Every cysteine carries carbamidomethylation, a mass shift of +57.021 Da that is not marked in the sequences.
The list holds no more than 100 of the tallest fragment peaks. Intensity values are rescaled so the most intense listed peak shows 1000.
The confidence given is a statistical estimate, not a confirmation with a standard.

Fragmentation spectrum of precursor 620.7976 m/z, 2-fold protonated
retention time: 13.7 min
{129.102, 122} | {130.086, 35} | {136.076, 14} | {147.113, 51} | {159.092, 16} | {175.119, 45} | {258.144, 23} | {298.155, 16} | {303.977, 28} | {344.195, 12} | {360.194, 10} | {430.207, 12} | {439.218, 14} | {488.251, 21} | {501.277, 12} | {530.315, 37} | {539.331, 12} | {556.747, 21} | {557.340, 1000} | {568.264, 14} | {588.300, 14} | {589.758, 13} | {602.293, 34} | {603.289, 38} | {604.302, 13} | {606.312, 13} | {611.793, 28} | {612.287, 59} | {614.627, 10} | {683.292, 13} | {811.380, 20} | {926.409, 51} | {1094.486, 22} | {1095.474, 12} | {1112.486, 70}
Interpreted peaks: 147.113 y1 | 439.218 y3 | 568.264 y4 | 683.292 y5 | 811.380 y6 | 926.409 y7 | 1112.486 y8 | 556.747 y8^2+ | 430.207 b3 | 1094.486 b8 | 129.102 y1-H2O | 130.086 y1-NH3 | 258.144 y2-H2O | 1095.474 y8-NH3 | 298.155 b2-NH3 | 611.793 prec-H2O^2+ | 612.287 prec-NH3^2+ | 136.076 Imm-Y | 159.092 Imm-W
Possible identities:
1. KWDKDEYEK [secure]
Chemical formula: C56H81N13O19 | Calculated mass: 1239.5772 Da | Precursor mass error: +2.8 ppm | Matched intensity: 32% | Backbone bonds with an ion: 7 of 8 | Neutral mass: 1239.581 Da

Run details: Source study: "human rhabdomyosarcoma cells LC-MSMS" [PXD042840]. The sample was prepared from Homo sapiens. Experimental condition: strain: RD cell line; EV-A71 strain H; material: cells; medium: DMEM with 2% FBS; treatment: EV-A71 infection + Pien Tze Huang; dose: 20 µg/mL Pien Tze Huang; MOI 0.01; time: 24 h. Cleavage enzyme: trypsin. The mass spectrometer used was Q Exactive HF, with HCD as the fragmentation method.